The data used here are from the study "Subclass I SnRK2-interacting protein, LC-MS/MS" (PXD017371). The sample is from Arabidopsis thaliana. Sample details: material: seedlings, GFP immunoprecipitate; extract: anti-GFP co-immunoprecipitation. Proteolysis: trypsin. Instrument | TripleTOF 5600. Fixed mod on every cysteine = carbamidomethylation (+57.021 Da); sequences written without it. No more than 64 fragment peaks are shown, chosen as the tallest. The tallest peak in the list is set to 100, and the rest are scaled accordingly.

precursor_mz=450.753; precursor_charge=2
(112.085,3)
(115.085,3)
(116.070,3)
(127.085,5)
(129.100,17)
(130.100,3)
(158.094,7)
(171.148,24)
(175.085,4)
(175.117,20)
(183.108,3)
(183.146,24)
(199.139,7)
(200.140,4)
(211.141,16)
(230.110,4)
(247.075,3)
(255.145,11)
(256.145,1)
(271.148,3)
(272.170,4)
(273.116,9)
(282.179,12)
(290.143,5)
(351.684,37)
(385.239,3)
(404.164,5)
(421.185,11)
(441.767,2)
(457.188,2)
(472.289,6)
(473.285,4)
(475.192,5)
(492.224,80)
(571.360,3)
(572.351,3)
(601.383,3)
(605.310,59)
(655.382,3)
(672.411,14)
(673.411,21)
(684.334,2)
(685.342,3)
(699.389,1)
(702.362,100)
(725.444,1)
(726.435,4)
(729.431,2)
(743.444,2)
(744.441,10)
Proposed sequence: VVPLAMDR 0.99
Intensity explained: 66% | Bonds covered: 6 of 7 | Measured neutral mass: 899.491 Da | Order taken from the database: none
Identified fragments: 112.09 Imm-R-NH3, 158.09 y1-NH3, 171.15 a2, 175.12 y1, 247.08 int. MD, 273.12 y2-NH3, 282.18 int. PLA, 290.14 y2, 351.68 y6^2, 404.16 y3-NH3, 421.19 y3, 475.19 y4-NH3, 492.22 y4, 605.31 y5, 685.34 y6-NH3, 702.36 y6